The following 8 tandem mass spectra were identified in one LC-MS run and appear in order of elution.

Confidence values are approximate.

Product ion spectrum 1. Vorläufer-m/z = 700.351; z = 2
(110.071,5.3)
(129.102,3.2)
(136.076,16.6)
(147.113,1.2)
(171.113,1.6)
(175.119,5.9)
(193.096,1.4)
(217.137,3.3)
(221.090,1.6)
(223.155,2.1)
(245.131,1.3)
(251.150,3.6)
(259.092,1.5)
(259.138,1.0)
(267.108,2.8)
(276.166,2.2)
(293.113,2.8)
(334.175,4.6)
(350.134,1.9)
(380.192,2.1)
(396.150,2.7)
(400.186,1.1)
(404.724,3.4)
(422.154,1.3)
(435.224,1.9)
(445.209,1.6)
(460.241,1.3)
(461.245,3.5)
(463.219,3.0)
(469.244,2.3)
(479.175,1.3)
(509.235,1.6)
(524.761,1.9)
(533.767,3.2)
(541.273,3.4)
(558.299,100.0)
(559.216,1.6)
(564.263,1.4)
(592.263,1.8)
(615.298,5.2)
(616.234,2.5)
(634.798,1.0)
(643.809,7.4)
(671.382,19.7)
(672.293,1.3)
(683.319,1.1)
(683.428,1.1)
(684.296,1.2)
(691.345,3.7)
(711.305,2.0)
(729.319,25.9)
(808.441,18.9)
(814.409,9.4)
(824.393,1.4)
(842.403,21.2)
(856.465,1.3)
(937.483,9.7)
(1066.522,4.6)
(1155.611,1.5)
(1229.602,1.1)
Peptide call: LGYEEHIPGQTR
Assignment confidence: confident
Other candidates: none close
What each peak is: {"y1": 175.119, "y2": 276.166, "y4": 461.245, "y5": 558.299, "y6": 671.382, "y7": 808.441, "y7(2+)": 404.724, "y8": 937.483, "y8(2+)": 469.244, "y9": 1066.522, "y9(2+)": 533.767, "y10(2+)": 615.298, "y11(2+)": 643.809, "b2": 171.113, "b3": 334.175, "b4": 463.219, "b5": 592.263, "b6": 729.319, "b7": 842.403, "y2-NH3": 259.138, "y5-NH3": 541.273, "y8-H2O(2+)": 460.241, "y9-H2O(2+)": 524.761, "y11-H2O(2+)": 634.798, "b4-H2O": 445.209, "b6-H2O": 711.305, "b7-H2O": 824.393, "a4": 435.224, "a5": 564.263, "a7": 814.409, "precursor-H2O(2+)": 691.345, "int GY-CO": 193.096, "int GY": 221.090, "int HI-CO": 223.155, "int HI": 251.150, "int EE": 259.092, "int EH": 267.108, "int YE": 293.113, "int GYE": 350.134, "int EHI": 380.192, "int EEH": 396.150, "int YEE": 422.154, "int GYEE": 479.175, "int EEHI": 509.235, "int YEEH": 559.216, "Imm-H": 110.071, "Imm-Y": 136.076}

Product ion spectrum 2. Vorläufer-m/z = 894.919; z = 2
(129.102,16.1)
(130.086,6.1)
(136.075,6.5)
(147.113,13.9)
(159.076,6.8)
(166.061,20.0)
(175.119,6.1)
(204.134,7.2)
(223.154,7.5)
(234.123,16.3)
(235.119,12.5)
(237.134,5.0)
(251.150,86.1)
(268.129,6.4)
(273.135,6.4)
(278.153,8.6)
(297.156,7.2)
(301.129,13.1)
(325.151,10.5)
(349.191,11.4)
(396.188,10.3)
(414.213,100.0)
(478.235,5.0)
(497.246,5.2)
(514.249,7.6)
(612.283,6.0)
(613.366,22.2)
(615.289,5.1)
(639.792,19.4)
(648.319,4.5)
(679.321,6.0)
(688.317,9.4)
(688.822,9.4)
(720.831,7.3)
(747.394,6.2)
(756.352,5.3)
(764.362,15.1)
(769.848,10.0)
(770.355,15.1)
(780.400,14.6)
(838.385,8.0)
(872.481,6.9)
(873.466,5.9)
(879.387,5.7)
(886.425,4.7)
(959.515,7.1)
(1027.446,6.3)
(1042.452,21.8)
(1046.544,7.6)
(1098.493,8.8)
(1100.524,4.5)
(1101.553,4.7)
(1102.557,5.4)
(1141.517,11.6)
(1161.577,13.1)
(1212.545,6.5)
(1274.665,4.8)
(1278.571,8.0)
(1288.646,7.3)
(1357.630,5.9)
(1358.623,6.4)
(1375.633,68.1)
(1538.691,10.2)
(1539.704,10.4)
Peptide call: IHYPHVYDSQAEAMK
Assignment confidence: confident
Other candidates: none close
Species: Homo sapiens
What each peak is: {"y1": 147.113, "y2": 278.153, "y3": 349.191, "y4": 478.235, "y7": 764.362, "y8": 879.387, "y9": 1042.452, "y10": 1141.517, "y11": 1278.571, "y11(2+)": 639.792, "y12": 1375.633, "y12(2+)": 688.317, "y13": 1538.691, "y13(2+)": 769.848, "y14(2+)": 838.385, "b2": 251.150, "b3": 414.213, "b5": 648.319, "b6": 747.394, "b12(2+)": 720.831, "b13(2+)": 756.352, "y1-H2O": 129.102, "y1-NH3": 130.086, "y12-H2O": 1357.630, "y12-H2O(2+)": 679.321, "b10-NH3(2+)": 612.283, "a2": 223.154, "int PH": 235.119, "int HV": 237.134, "int HY-CO": 273.135, "int HY": 301.129, "Imm-Y": 136.075, "y12(2+)+i": 688.822, "y13(2+)+i": 770.355, "y12-H2O+i": 1358.623, "y13+i": 1539.704}
Likely interfering peptide: SAAPSTLDSSSTAPAQLGK, charge 2, m/z 894.96; its peaks: b2 159.076, y2 204.134, y6 613.366, y9 872.481, y10 959.515, y11 1046.544, y12 1161.577, y13 1274.665

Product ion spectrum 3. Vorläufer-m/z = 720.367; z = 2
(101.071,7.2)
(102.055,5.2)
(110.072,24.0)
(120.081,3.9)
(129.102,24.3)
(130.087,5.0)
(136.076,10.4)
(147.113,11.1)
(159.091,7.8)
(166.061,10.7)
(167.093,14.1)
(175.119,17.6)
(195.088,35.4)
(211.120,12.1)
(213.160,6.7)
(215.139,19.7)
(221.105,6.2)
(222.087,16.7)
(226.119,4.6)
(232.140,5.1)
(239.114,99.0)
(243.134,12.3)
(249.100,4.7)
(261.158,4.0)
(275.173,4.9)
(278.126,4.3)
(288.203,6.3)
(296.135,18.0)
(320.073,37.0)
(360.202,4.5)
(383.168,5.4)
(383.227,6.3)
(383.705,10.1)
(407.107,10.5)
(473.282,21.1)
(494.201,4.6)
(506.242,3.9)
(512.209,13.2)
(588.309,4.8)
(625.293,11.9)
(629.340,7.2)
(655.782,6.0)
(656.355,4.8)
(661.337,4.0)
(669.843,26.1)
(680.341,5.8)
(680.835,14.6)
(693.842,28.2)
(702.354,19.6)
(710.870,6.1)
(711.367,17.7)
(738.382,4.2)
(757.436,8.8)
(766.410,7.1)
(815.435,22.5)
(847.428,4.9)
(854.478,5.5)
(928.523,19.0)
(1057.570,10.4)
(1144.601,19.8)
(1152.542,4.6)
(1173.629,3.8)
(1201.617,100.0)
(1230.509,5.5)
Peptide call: THGSEIINDLQGR
Assignment confidence: confident
Other candidates: none close
What each peak is: {"y1": 175.119, "y2": 232.140, "y3": 360.202, "y4": 473.282, "y5": 588.309, "y6": 702.354, "y7": 815.435, "y8": 928.523, "y9": 1057.570, "y10": 1144.601, "y11": 1201.617, "y12(2+)": 669.843, "b2": 239.114, "b3": 296.135, "b4": 383.168, "b5": 512.209, "b6": 625.293, "b7": 738.382, "b2-H2O": 221.105, "b3-H2O": 278.126, "b5-H2O": 494.201, "a2": 211.120, "precursor-H2O(2+)": 711.367, "int HG-CO": 167.093, "int HG": 195.088, "int EI-CO": 215.139, "int EI": 243.134, "Imm-Q": 101.071, "Imm-E": 102.055, "Imm-H": 110.072}

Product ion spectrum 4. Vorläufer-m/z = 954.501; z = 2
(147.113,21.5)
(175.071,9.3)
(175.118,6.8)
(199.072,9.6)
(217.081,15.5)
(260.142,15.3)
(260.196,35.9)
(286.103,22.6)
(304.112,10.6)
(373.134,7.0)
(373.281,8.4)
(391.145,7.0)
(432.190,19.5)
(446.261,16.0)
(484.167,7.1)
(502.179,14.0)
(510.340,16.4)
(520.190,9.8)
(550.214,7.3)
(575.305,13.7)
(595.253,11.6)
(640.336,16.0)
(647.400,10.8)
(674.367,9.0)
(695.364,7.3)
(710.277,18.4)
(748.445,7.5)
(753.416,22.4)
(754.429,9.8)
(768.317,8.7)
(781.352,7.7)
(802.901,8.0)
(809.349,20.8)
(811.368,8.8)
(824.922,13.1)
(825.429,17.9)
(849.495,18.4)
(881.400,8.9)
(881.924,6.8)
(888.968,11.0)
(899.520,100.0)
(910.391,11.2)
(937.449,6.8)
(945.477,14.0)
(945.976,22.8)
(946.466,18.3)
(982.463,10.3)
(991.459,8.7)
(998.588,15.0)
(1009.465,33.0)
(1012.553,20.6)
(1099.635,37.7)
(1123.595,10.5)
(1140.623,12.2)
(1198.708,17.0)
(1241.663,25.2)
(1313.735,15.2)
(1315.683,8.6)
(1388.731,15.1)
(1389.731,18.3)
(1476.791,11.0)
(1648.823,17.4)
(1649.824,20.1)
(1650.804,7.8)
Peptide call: MKGDYDVTVPKVEGEIK
Assignment confidence: probable
Other candidates: none close
Species: Homo sapiens
What each peak is: {"y1": 147.113, "y2": 260.196, "y4": 446.261, "y5": 575.305, "y6": 674.367, "y8": 899.520, "y9": 998.588, "y10": 1099.635, "y11": 1198.708, "y12": 1313.735, "y13": 1476.791, "y15": 1648.823, "y15(2+)": 824.922, "y16(2+)": 888.968, "b2": 260.142, "b4": 432.190, "b5": 595.253, "b6": 710.277, "b7": 809.349, "b8": 910.391, "b9": 1009.465, "b9-H2O": 991.459, "b12-H2O": 1315.683, "a7": 781.352, "precursor-H2O(2+)": 945.477, "precursor-NH3(2+)": 945.976, "y15(2+)+i": 825.429, "y15+i": 1649.824}

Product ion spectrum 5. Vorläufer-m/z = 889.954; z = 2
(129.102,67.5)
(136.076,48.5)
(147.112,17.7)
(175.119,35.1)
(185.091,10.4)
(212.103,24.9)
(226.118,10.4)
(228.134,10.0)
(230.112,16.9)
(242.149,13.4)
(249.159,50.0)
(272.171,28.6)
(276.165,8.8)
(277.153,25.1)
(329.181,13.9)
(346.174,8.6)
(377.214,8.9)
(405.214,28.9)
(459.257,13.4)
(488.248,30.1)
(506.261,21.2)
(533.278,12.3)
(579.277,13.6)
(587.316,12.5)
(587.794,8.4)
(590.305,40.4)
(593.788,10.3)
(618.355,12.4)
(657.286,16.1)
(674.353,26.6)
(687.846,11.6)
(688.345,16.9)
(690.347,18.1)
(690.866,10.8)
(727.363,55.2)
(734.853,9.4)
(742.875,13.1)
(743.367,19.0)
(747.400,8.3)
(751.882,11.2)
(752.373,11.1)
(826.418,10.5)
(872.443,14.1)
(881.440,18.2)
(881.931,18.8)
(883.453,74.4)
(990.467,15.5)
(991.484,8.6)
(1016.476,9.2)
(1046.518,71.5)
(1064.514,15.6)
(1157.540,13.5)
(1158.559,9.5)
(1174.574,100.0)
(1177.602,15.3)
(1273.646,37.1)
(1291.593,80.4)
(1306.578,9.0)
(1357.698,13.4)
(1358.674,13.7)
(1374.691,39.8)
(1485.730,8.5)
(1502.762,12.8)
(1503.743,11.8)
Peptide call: YLQTVQYGVHGNFPR
Assignment confidence: confident
Other candidates: none close
Species: Homo sapiens
What each peak is: {"y1": 175.119, "y2": 272.171, "y4": 533.278, "y5": 590.305, "y6": 727.363, "y8": 883.453, "y9": 1046.518, "y10": 1174.574, "y10(2+)": 587.794, "y11": 1273.646, "y12": 1374.691, "y12(2+)": 687.846, "y13": 1502.762, "y13(2+)": 751.882, "b2": 277.153, "b3": 405.214, "b4": 506.261, "y10-NH3": 1157.540, "y10-NH3(2+)": 579.277, "y13-NH3": 1485.730, "y13-H2O(2+)": 742.875, "y13-NH3(2+)": 743.367, "b4-H2O": 488.248, "b5-H2O": 587.316, "a2": 249.159, "a3": 377.214, "precursor-NH3(2+)": 881.440, "int QT-H2O": 212.103, "int VQ": 228.134, "int QT": 230.112, "int LQ": 242.149, "int QTV": 329.181, "Imm-Y": 136.076, "y12(2+)+i": 688.345}

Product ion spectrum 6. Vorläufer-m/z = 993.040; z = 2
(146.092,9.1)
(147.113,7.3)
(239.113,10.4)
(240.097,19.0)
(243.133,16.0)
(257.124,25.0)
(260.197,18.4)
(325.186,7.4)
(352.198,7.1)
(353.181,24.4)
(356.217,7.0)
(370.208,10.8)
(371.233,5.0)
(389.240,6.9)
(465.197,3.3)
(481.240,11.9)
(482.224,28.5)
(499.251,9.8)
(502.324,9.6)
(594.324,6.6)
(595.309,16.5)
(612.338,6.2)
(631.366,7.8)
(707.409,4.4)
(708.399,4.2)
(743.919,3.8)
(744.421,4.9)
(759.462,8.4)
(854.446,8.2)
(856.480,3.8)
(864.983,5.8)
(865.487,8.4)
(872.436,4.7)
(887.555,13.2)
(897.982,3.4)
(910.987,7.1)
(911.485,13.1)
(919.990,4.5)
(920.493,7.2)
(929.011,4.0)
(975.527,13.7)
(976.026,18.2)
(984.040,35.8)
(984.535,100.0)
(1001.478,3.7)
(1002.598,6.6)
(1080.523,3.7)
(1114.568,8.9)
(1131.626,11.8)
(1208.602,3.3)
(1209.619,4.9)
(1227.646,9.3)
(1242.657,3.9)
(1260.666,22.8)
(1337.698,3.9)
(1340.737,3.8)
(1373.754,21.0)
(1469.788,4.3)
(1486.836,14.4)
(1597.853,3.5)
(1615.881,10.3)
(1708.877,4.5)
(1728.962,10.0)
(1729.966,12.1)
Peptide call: QQLELLEEDKKELELK
Assignment confidence: confident
Other candidates: none close
Species: Homo sapiens
What each peak is: {"y1": 147.113, "y2": 260.197, "y3": 389.240, "y4": 502.324, "y5": 631.366, "y6": 759.462, "y7": 887.555, "y9": 1131.626, "y10": 1260.666, "y11": 1373.754, "y12": 1486.836, "y12(2+)": 743.919, "y13": 1615.881, "y14": 1728.962, "y14(2+)": 864.983, "y15(2+)": 929.011, "b2": 257.124, "b3": 370.208, "b4": 499.251, "b5": 612.338, "b15(2+)": 919.990, "y3-H2O": 371.233, "y10-H2O": 1242.657, "y13-H2O": 1597.853, "y14-NH3(2+)": 856.480, "y15-NH3(2+)": 920.493, "b2-H2O": 239.113, "b2-NH3": 240.097, "b3-H2O": 352.198, "b3-NH3": 353.181, "b4-H2O": 481.240, "b4-NH3": 482.224, "b5-H2O": 594.324, "b5-NH3": 595.309, "b6-H2O": 707.409, "b6-NH3": 708.399, "b9-H2O": 1080.523, "b11-NH3": 1337.698, "b14-NH3": 1708.877, "b15-H2O(2+)": 910.987, "b15-NH3(2+)": 911.485, "precursor-H2O(2+)": 984.040, "precursor-NH3(2+)": 984.535, "int LE": 243.133, "int LEL": 356.217, "y12(2+)+i": 744.421, "y14(2+)+i": 865.487, "y14+i": 1729.966}

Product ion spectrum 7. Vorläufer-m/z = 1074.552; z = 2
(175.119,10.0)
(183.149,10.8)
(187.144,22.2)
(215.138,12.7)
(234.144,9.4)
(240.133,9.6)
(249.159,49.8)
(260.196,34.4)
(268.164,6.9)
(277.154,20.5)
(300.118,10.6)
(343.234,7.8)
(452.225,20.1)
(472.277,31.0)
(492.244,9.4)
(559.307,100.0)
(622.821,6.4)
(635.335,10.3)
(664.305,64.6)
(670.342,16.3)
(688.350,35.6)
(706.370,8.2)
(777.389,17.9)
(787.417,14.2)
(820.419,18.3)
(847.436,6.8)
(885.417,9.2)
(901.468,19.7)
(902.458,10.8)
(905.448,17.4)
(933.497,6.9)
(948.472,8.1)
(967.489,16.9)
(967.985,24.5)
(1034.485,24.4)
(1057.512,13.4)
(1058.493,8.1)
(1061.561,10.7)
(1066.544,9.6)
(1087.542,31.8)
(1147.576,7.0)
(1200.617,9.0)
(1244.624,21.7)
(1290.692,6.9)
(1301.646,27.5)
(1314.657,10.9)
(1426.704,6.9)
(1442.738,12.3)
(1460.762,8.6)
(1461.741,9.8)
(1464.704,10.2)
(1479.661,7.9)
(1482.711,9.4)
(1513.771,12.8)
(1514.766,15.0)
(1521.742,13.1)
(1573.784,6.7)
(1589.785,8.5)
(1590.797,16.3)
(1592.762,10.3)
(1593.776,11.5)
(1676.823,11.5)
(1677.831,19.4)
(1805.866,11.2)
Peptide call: TIKEYAQNIWNVEPSDLK
Assignment confidence: confident
Other candidates: none close
Species: Homo sapiens
What each peak is: {"y2": 260.196, "y5": 559.307, "y6": 688.350, "y7": 787.417, "y8": 901.468, "y9": 1087.542, "y10": 1200.617, "y11": 1314.657, "y12": 1442.738, "y13": 1513.771, "y14": 1676.823, "y15": 1805.866, "y16(2+)": 967.489, "b2": 215.138, "b3": 343.234, "b4": 472.277, "b5": 635.335, "b6": 706.370, "b8": 948.472, "b9": 1061.561, "b12": 1460.762, "b13": 1589.785, "y6-H2O": 670.342, "a2": 187.144, "int PSD": 300.118, "int KEYA": 492.244, "y16(2+)+i": 967.985, "y13+i": 1514.766, "b13+i": 1590.797, "y14+i": 1677.831}

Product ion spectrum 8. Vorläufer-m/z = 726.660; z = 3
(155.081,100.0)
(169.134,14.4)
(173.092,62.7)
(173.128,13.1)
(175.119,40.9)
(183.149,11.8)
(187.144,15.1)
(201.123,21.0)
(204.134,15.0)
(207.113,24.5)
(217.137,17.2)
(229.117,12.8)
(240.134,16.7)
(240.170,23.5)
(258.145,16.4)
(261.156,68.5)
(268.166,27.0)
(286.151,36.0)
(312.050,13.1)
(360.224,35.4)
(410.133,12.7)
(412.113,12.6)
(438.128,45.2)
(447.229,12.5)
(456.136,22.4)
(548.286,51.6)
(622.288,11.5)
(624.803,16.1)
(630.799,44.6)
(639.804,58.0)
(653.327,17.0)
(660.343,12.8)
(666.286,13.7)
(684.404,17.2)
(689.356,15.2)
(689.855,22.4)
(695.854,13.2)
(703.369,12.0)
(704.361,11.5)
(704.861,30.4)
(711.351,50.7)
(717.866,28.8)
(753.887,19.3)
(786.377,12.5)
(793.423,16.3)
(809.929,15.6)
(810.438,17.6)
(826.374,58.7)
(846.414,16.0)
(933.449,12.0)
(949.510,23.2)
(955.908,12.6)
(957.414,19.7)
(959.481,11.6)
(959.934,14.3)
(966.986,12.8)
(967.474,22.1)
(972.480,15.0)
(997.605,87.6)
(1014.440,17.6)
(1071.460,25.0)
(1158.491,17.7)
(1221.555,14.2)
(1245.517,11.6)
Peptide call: GPIPGYGSGFSSGGMDYGMVGGK
Assignment confidence: confident
Other candidates: none close
What each peak is: {"y2": 204.134, "y3": 261.156, "y4": 360.224, "y6": 548.286, "y7": 711.351, "y8": 826.374, "y9": 957.414, "y10": 1014.440, "y11": 1071.460, "y12": 1158.491, "y13": 1245.517, "y20(2+)": 955.908, "b2": 155.081, "b3": 268.166, "b9": 786.377, "b10": 933.449, "b14": 1221.555, "a3": 240.170}

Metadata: The study covers Homo sapiens and Mus musculus. Digestion enzyme: trypsin. Mass spectrometer used: Q Exactive.